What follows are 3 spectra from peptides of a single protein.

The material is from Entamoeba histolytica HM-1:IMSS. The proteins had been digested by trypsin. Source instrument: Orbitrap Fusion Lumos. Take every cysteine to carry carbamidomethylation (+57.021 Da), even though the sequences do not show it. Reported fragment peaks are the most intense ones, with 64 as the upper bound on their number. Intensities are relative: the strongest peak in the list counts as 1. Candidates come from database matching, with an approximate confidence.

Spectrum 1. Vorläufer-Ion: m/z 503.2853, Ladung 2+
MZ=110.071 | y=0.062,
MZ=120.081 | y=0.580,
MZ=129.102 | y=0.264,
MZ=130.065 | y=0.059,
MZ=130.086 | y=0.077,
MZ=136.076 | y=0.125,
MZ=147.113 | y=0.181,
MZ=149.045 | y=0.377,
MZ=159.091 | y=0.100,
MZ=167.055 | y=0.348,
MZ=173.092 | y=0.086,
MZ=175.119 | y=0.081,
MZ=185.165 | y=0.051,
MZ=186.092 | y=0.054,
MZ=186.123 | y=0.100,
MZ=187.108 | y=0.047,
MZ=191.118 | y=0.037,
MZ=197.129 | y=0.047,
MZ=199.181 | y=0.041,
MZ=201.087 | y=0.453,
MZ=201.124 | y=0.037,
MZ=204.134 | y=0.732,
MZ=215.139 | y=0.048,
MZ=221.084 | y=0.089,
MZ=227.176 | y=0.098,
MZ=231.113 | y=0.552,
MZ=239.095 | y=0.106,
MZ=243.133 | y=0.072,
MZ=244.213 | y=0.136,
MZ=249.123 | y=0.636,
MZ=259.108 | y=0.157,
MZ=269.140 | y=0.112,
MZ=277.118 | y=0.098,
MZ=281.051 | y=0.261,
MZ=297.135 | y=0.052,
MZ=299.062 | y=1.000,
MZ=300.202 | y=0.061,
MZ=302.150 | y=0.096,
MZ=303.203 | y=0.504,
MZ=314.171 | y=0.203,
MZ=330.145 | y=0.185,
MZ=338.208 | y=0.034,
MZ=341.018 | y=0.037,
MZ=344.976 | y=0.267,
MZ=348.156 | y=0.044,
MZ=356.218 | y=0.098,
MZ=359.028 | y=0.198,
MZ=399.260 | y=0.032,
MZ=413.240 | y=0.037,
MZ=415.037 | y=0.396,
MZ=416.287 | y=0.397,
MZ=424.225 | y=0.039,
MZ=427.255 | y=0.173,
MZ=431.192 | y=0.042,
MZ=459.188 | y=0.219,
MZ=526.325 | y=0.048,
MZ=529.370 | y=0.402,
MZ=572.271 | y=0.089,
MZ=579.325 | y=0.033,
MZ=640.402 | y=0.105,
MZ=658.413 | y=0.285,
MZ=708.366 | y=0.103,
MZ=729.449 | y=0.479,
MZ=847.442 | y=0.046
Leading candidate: EFAEILVGK - 0.99
Ions assigned: 120.081 is imm. F, 129.102 is y1-H2O, 130.086 is y1-NH3, 147.113 is y1, 173.092 is internal AE-CO, 186.123 is y2-H2O, 187.108 is y2-NH3, 199.181 is internal IL-CO, 201.087 is internal AE, 204.134 is y2, 215.139 is internal EI-CO, 227.176 is internal IL, 243.133 is internal EI, 249.123 is a2, 259.108 is b2-H2O, 277.118 is b2, 303.203 is y3, 314.171 is internal AEI, 330.145 is b3-H2O, 338.208 is internal EIL-H2O, 348.156 is b3, 356.218 is internal EIL, 399.260 is y4-NH3, 416.287 is y4, 427.255 is internal AEIL, 459.188 is b4-H2O, 529.370 is y5, 572.271 is b5-H2O, 640.402 is y6-H2O, 658.413 is y6, 729.449 is y7

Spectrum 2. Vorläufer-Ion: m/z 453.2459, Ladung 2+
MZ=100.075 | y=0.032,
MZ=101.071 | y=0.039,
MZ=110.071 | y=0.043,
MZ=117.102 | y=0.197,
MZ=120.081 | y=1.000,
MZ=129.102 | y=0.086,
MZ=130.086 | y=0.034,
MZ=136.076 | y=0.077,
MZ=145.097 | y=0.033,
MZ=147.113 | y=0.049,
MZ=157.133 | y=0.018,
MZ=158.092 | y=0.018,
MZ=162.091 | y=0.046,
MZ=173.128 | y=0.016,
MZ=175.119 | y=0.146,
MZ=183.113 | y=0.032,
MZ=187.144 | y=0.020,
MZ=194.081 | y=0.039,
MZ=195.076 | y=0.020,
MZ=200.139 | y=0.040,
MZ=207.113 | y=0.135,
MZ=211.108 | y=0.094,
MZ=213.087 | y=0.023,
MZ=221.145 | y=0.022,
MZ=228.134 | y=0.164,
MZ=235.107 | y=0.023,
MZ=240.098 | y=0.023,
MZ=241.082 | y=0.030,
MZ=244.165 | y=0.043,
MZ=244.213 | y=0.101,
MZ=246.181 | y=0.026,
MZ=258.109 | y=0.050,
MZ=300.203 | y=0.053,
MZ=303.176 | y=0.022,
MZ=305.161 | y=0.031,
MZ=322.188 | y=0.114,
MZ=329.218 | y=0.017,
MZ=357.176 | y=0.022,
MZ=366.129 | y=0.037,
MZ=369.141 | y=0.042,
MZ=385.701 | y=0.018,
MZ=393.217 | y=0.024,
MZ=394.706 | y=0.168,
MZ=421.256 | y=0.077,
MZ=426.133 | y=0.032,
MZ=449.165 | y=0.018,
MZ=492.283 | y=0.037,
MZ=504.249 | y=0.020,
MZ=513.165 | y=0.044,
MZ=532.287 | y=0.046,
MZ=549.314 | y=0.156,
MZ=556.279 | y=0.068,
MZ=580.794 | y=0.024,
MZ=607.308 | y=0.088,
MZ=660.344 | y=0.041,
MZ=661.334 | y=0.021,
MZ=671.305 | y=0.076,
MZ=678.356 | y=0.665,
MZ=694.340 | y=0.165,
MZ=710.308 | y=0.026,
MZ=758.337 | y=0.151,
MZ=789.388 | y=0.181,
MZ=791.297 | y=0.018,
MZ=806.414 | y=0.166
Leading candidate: VQEQVFR - 0.99
Ions assigned: 101.071 is imm. Q, 120.081 is imm. F, 158.092 is y1-NH3, 175.119 is y1, 200.139 is a2, 211.108 is b2-NH3, 228.134 is b2, 240.098 is internal QE-H2O, 258.109 is internal QE, 305.161 is y2-NH3, 322.188 is y2, 357.176 is b3, 394.706 is y6-H2O++, 421.256 is y3, 532.287 is y4-NH3, 549.314 is y4, 660.344 is y5-H2O, 661.334 is y5-NH3, 678.356 is y5, 789.388 is y6-NH3, 806.414 is y6
Another precursor seems to contribute: FSDYM[+15.9949]VK (2+), giving 147.113 is y1, 235.107 is b2, 246.181 is y2, 393.217 is y3, 556.279 is y4, 671.305 is y5, 758.337 is y6

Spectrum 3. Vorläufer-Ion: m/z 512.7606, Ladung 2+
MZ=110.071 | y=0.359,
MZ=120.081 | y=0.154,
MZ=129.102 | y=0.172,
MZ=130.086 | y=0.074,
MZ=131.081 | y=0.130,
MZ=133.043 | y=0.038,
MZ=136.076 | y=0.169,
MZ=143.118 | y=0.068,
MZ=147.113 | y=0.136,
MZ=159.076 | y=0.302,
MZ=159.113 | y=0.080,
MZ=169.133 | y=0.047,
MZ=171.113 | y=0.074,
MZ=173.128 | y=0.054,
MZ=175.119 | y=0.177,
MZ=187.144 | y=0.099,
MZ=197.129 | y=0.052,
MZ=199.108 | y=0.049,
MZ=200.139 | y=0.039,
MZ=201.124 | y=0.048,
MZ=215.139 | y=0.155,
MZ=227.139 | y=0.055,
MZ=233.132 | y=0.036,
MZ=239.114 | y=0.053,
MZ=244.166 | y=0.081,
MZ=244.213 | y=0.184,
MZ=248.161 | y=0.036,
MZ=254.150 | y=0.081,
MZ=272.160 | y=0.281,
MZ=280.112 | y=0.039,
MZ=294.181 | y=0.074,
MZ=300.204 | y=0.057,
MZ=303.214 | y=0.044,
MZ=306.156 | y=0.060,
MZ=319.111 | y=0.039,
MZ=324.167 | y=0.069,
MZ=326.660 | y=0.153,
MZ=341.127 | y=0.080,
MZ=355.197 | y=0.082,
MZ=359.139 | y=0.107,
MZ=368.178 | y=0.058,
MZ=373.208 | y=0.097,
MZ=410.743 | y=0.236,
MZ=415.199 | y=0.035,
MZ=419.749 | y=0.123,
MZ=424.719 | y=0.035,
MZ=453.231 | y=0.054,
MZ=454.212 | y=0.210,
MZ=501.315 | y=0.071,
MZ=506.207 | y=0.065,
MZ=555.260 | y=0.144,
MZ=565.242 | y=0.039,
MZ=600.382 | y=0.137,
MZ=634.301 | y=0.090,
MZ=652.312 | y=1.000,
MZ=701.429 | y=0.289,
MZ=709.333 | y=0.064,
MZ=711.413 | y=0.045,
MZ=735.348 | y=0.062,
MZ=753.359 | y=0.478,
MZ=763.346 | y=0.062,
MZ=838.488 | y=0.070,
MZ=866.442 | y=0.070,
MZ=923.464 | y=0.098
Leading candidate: TGLTPTCFK - 0.99
Ions assigned: 120.081 is imm. F, 129.102 is y1-H2O, 130.086 is y1-NH3, 131.081 is a2, 133.043 is imm. C(cam), 143.118 is internal GL-CO, 147.113 is y1, 159.076 is b2, 171.113 is internal GL, 187.144 is internal LT-CO, 197.129 is internal LT-H2O, 199.108 is internal TP, 215.139 is internal LT, 244.166 is a3, 254.150 is b3-H2O, 272.160 is b3, 294.181 is y2, 326.660 is y5++, 341.127 is internal PTC-H2O, 355.197 is b4-H2O, 359.139 is internal PTC, 368.178 is y6-H2O++, 373.208 is b4, 424.719 is y7-H2O++, 453.231 is y8-H2O++, 454.212 is y3, 506.207 is internal PTCF, 555.260 is y4, 634.301 is y5-H2O, 652.312 is y5, 735.348 is y6-H2O, 753.359 is y6, 866.442 is y7, 923.464 is y8

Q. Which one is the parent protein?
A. Actinin-like protein, putative (EHI_155290, C4LW82).

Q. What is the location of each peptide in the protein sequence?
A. VQEQVFR (12-18), TGLTPTCFK (38-46), EFAEILVGK (47-55).

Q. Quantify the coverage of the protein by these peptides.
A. 25 of 500 residues (5%).